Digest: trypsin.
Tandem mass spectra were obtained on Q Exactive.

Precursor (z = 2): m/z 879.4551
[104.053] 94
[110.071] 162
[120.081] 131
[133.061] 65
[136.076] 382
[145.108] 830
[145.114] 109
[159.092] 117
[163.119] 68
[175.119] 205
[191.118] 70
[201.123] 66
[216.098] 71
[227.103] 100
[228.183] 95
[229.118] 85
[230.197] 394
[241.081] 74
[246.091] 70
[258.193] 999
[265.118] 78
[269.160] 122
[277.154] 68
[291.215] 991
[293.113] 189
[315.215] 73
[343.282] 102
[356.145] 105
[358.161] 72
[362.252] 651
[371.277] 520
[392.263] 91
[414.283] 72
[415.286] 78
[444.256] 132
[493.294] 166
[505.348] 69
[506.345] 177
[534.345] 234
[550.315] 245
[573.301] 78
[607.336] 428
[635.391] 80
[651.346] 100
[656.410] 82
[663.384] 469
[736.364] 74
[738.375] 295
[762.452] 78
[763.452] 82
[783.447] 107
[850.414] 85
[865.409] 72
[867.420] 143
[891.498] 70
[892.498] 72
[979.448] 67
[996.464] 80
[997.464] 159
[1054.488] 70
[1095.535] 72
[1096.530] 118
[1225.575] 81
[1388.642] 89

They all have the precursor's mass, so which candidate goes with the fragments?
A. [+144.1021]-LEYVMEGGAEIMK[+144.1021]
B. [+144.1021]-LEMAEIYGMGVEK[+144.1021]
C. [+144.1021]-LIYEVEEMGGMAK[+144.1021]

[+144.1021]-LIYEVEEMGGMAK[+144.1021] (C). Count the b and y ions that match: 2 for A, 2 for B and 15 for C.

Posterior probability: 99%
Labelled peaks: 104.053 (imm. M), 136.076 (imm. Y), 145.108 (whole tag), 201.123 (internal EV-CO), 229.118 (internal EV), 230.197 (a1), 246.091 (internal MGG), 258.193 (b1), 265.118 (internal YE-CO), 277.154 (internal IY), 291.215 (y1), 293.113 (internal YE), 343.282 (a2), 358.161 (internal EVE), 362.252 (y2), 371.277 (b2), 493.294 (y3), 506.345 (a3), 534.345 (b3), 550.315 (y4), 607.336 (y5), 635.391 (a4), 663.384 (b4), 738.375 (y6), 762.452 (b5), 867.420 (y7), 891.498 (b6), 892.498 (b6 iso1), 979.448 (y8-NH3), 996.464 (y8), 1095.535 (y9)